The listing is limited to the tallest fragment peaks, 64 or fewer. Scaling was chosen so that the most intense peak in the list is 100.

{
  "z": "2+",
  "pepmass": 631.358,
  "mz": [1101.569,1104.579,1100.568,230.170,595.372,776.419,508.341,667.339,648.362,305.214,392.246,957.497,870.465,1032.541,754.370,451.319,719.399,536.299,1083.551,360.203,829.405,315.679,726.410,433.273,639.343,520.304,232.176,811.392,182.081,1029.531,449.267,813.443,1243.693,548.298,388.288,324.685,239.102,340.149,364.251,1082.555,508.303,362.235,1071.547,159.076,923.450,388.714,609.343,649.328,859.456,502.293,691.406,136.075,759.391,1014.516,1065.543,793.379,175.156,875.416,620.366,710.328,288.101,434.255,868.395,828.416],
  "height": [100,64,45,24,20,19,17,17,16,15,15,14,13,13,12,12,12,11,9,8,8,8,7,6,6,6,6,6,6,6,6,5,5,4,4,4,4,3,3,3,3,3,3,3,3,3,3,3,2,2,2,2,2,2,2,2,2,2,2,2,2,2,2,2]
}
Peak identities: y3 (595.372); y2 (508.341); b4 (667.339); tag ion (305.214); b1 (392.246); y6 (870.465); b5 (754.370); y1 (451.319); b3 (536.299); y4 (726.410); a4 (639.343); b6 (811.392); b2 (449.267); y5 (813.443); a1 (364.251); a3 (508.303); b4-H2O (649.328); b6-H2O (793.379)
Proposed peptide: (tmtpro)-SGSMSGK(tmtpro)
Estimated probability: 0.99
Monoisotopic mass: 1260.6993 Da; Intensity explained: 28%; Cleavages seen: 6 of 6; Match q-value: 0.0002; Protein: Inter alpha-trypsin inhibitor, heavy chain 4 (Itih4, A6X935); Species: Mus musculus; Neutral mass: 1260.701 Da; Residues the ladder does not order: none

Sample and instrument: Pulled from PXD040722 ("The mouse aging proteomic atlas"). Organism of origin: Mus musculus. Recorded for this sample: strain: C57BL/6J; genotype: wild type; mixed in run: ages 6, 15, 24 and 30 months. Digest: trypsin. Data acquired on Orbitrap Fusion Lumos.